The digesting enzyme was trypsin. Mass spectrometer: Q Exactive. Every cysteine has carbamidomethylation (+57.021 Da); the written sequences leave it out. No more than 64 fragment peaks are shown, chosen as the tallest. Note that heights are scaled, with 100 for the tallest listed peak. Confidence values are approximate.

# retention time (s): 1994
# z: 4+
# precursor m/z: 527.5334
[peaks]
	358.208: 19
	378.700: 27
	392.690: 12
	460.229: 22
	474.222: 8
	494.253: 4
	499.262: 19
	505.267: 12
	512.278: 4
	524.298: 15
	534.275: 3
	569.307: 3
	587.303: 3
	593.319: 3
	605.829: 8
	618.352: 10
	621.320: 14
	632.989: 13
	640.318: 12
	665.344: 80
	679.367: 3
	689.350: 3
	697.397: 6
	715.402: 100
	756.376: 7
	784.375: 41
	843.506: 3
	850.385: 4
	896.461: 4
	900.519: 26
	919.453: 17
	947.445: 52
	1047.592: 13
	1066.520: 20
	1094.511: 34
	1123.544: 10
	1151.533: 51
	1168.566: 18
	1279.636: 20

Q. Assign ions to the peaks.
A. 358.208 [y7^2], 499.262 [y17^4], 505.267 [y5], 524.298 [y10^2], 605.829 [y11^2], 618.352 [y6], 621.320 [int(PGRFY)], 632.989 [y16^3], 665.344 [y17^3], 697.397 [y7-18], 715.402 [y7], 843.506 [y8], 900.519 [y9], 1047.592 [y10]

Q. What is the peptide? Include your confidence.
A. IPGRFYYYFGKPIETAGK (confident)